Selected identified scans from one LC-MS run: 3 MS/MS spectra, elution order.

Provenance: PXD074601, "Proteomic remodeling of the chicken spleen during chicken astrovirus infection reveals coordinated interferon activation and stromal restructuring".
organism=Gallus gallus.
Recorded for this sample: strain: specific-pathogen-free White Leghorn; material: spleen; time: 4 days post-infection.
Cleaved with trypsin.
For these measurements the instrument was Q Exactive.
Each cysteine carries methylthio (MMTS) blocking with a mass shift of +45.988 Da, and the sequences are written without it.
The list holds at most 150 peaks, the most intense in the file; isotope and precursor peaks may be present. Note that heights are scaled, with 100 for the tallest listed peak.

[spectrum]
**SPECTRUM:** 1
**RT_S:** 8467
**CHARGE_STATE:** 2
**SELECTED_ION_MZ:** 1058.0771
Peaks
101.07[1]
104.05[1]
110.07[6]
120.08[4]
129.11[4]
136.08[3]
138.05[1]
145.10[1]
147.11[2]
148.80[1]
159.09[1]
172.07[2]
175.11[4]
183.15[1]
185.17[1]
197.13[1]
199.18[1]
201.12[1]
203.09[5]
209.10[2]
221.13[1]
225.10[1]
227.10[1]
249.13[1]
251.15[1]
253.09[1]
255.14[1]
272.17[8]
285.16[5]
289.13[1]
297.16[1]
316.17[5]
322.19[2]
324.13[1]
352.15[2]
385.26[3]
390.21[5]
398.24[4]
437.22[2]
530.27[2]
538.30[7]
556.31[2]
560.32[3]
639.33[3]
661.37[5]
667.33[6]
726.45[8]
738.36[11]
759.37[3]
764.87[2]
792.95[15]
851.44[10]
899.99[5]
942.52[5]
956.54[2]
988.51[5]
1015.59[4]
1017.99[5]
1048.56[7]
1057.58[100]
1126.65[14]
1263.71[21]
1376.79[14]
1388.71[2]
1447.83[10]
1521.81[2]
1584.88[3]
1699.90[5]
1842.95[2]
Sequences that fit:
- MAIVDHALHALTDEVIIPR as its M+1 isotope	0.99
Mods: none
Theoretical neutral mass: 2113.1354 Da
Explained intensity: 79%
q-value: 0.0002
Ions assigned:
M immonium: 104.05
H immonium: 110.07
b2: 203.09
int(HA): 209.10
int(DH-28): 225.10
int(LH): 251.15
int(DH): 253.09
y2-17: 255.14
y2: 272.17
b3: 316.17
int(HAL): 322.19
int(DHA): 324.13
y3: 385.26
int(DHAL): 437.22
b5: 530.27
a6: 639.33
b6: 667.33
y6: 726.45
b7: 738.36
b14^2: 759.37
y14^2: 792.95
b8: 851.44
y16^2: 899.99
y8: 942.52
y17^2: 956.54
b9: 988.51
prec-18^2: 1048.56
prec^2: 1057.58
y10: 1126.65
y11: 1263.71
y12: 1376.79
b13: 1388.71
y13: 1447.83
y14: 1584.88
y15: 1699.90

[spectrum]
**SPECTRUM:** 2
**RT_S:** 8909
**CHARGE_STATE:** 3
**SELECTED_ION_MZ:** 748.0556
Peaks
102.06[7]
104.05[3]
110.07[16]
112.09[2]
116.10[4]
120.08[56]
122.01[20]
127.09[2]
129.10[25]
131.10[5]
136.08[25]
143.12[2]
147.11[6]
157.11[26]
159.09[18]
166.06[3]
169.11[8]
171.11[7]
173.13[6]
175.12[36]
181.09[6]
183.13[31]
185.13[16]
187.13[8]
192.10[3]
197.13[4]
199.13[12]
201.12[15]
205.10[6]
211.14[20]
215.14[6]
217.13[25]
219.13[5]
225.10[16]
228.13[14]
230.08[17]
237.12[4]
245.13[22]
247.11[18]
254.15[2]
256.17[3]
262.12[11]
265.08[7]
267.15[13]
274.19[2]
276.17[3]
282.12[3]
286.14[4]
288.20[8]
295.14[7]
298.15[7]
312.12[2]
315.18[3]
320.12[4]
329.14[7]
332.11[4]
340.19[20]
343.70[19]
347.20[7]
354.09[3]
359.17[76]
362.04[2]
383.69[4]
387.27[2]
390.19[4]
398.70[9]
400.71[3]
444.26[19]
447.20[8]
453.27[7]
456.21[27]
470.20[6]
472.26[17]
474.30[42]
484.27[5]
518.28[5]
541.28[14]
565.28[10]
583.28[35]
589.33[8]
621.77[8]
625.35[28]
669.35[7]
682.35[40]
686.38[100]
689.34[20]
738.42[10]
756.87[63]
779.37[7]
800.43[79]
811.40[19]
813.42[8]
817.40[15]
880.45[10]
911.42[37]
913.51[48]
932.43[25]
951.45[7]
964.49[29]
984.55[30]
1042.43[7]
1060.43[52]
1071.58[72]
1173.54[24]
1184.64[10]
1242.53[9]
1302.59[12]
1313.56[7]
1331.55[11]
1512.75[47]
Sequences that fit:
- VGVPFNIPLELQDEFGHATR as its M+3 isotope	0.85
- VGVPFN(+0.98)IPLELQDEFGHATR as its M+2 isotope	0.15
Mods: none
Theoretical neutral mass: 2238.1433 Da
Explained intensity: 26%
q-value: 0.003
Species: Gallus gallus
Ions assigned, taking the likeliest candidate:
E immonium: 102.06
H immonium: 110.07
R-17 immonium: 112.09
F immonium: 120.08
a2: 129.10
y1: 175.12
int(GVP): 254.15
b3: 256.17
y2: 276.17
int(PLE): 340.19
y3: 347.20
int(PFN): 359.17
int(IPLE): 453.27
int(PFNI): 472.26
y4: 484.27
y5: 541.28
y13^2: 756.87
y14^2: 813.42
y7: 817.40
y8: 932.43
y11: 1302.59
y13: 1512.75

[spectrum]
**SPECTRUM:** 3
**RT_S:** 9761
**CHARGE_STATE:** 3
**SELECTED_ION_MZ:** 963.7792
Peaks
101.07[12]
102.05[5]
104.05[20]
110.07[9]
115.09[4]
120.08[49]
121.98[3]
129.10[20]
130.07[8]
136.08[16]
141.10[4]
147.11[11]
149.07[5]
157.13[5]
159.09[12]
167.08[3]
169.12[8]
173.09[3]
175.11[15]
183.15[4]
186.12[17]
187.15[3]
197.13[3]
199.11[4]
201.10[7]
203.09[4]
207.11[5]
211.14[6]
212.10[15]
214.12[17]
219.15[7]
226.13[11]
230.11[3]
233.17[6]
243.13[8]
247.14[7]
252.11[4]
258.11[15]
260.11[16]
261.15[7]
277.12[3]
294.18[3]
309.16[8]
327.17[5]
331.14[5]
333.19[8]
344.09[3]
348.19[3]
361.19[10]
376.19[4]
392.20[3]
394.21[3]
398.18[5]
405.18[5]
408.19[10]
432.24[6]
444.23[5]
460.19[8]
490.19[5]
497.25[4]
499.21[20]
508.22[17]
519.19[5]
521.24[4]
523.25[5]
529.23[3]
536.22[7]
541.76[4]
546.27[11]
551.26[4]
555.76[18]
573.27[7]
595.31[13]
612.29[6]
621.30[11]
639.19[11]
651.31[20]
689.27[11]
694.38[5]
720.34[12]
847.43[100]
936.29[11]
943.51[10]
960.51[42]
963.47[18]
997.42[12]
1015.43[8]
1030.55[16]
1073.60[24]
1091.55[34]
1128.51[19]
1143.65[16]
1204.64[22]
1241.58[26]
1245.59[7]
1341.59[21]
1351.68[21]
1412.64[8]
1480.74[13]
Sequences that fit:
- KDSEDNPQTLLFSATCPNWVYDVAK as its M+2 isotope	0.90
Mods: only the fixed ones
Theoretical neutral mass: 2886.3204 Da
Explained intensity: 35%
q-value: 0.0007
Species: Gallus gallus
Ions assigned:
Q immonium: 101.07
F immonium: 120.08
y1-18: 129.10
Y immonium: 136.08
y1: 147.11
W immonium: 159.09
int(PQT-18): 309.16
int(PQT): 327.17
int(LFS): 348.19
int(PNW): 398.18
y4: 432.24
b9-18^2: 499.21
b9^2: 508.22
y9^2: 546.27
b10-18^2: 555.76
y5: 595.31
b11^2: 621.30
b6: 689.27
y6: 694.38
b9-18: 997.42
b9: 1015.43
y9: 1091.55
b10: 1128.51
b11: 1241.58
y11: 1341.59
y12: 1412.64